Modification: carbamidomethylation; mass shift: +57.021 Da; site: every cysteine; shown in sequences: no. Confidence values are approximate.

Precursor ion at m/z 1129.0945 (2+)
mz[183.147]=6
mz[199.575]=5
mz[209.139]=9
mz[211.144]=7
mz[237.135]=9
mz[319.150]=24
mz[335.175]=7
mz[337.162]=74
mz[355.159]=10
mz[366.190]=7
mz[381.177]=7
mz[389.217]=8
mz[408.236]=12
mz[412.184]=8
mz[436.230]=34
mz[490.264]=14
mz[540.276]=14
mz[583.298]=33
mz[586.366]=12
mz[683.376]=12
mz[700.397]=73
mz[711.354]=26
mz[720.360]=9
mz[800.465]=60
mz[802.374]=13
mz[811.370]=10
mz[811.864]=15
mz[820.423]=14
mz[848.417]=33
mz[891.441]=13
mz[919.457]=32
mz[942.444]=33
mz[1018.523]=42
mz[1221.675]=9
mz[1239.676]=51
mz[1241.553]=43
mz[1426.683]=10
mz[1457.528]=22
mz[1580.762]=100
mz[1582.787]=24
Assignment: AQHVFQHAVPQEGKPITNQK
Estimated probability: 99%
Molecular formula: C100H157N31O29
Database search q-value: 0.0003
From protein: Bleomycin hydrolase (BLMH, Q13867)
Protein positions: 49-68
Organism: Homo sapiens
Ions assigned: 337.162 is b3, 700.397 is y6, 1239.676 is y11, 1018.523 is b9, 436.230 is b4, 583.298 is b5, 848.417 is b7, 919.457 is b8, 711.354 is b6, 319.150 is b3-H2O, 490.264 is y4, 820.423 is a7, 540.276 is int. PQEGK, 408.236 is a4, 683.376 is y6-NH3, 355.159 is int. PQE, 209.139 is int. HV-CO, 1221.675 is y11-H2O, 237.135 is int. HV, 389.217 is y3, 412.184 is int. PQEG, 211.144 is int. PI, 183.147 is int. PI-CO

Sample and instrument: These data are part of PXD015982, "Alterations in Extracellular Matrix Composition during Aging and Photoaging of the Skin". Sample species: Homo sapiens. Recorded for this sample: material: skin, inner arm (sun-protected); extract: cellular fraction (NaCl/CHAPS). Digestion of the proteins employed trypsin. The instrument was LTQ Orbitrap Velos.